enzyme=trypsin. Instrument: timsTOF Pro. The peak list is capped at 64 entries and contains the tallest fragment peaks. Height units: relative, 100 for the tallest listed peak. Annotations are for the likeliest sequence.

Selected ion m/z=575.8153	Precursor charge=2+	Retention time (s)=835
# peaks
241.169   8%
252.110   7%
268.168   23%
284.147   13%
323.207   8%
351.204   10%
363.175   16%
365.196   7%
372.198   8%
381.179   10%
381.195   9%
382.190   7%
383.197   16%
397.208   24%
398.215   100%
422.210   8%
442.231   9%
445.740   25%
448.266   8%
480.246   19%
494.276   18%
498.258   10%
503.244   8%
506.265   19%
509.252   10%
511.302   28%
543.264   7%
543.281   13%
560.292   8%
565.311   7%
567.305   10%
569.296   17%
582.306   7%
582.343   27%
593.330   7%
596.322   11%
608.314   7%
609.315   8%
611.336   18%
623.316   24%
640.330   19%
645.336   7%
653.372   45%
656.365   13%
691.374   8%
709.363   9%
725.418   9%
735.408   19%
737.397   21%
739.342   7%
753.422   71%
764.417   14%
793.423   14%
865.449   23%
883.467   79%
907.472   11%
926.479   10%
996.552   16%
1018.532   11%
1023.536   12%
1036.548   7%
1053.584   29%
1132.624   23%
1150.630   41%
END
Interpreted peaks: y(3) 398.215, y(4) 511.302, y(5) 582.343, y(6) 653.372, y(8) 883.467, y(8)++ 442.231, y(9) 996.552, y(10) 1053.584, b(3) 268.168, b(4) 397.208, b(5) 498.258, b(6) 569.296, b(7) 640.330, b(8) 753.422, b(9)++ 445.740, y(3)-NH3 381.195, y(4)-NH3 494.276, y(5)-NH3 565.311, y(7)-NH3 737.397, y(8)-H2O 865.449, y(10)-NH3 1036.548, b(5)-H2O 480.246, b(8)-H2O 735.408, a(8) 725.418, parent-NH3++ 567.305, parent 1150.630, internal HN 252.110, internal LHN 365.196
Proposed sequence: PGLETAALHNK
How sure: 0.99
PTMs: none
Chemical formula: C50H83N15O16
Monoisotopic mass: 1149.6142 Da
Mass error: +1.6 ppm
Bond coverage: 9 of 10
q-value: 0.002
Cleavage: one end was not made by the enzyme